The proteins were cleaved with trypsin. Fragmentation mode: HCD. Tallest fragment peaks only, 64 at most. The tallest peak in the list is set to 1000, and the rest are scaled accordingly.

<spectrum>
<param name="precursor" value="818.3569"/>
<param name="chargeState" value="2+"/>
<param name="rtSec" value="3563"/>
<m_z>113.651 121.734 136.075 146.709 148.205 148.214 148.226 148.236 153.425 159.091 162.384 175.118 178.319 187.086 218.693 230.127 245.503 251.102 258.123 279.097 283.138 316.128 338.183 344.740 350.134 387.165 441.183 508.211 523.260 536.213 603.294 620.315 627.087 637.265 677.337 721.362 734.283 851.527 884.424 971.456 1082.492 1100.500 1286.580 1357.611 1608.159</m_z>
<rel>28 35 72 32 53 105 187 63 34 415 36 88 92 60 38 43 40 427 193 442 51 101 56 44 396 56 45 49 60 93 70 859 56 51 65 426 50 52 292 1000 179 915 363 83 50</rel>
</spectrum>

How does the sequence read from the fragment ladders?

The precursor sits at m/z 818.3569 with charge 2+, so the neutral mass is 1634.699 Da.

y series, reading in from the C-terminus, initial value water plus a proton (19.018):
y1 175.118: +156.100 = R
y2 338.183: +163.065 = Y
y4 523.260: +185.077 = tentatively A + N, or G + Q, order unknown
y5 620.315: +97.055 = P
y6 721.362: +101.047 = T
y7 884.424: +163.062 = Y
y8 971.456: +87.032 = S
y9 1100.500: +129.044 = E
y10 1286.580: +186.080 = W
y11 1357.611: +71.031 = A
Last y ion to MH+: 278.10 = tentatively D + Y, or F + M, or M + M(+15.99), order unknown

b ions, from the N-terminus, starting at a proton (1.007):
b2 279.097: +278.090 = tentatively D + Y, or F + M, or M + M(+15.99), order unknown
b3 350.134: +71.037 = A
b4 536.213: +186.079 = W

Sequence with mass gaps: {278.090}AWESYTP{185.077}YR.

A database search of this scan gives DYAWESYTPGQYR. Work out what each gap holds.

278.090 = DY (calculated 278.090)
185.077 = GQ (calculated 185.080)
Calculated mass 1634.700 Da; observed 1634.699 Da.

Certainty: near certain
Fragment ions: 136.08: Imm-Y, 159.09: Imm-W, 175.12: y1, 230.13: int(AW-CO), 251.10: a2, 258.12: int(AW), 279.10: b2, 283.14: int(PGQ), 316.13: int(WE), 338.18: y2, 350.13: b3, 387.17: int(AWE), 523.26: y4, 536.21: b4, 603.29: y5-NH3, 620.32: y5, 721.36: y6, 734.28: b6-H2O, 884.42: y7, 971.46: y8, 1082.49: y9-H2O, 1100.50: y9, 1286.58: y10, 1357.61: y11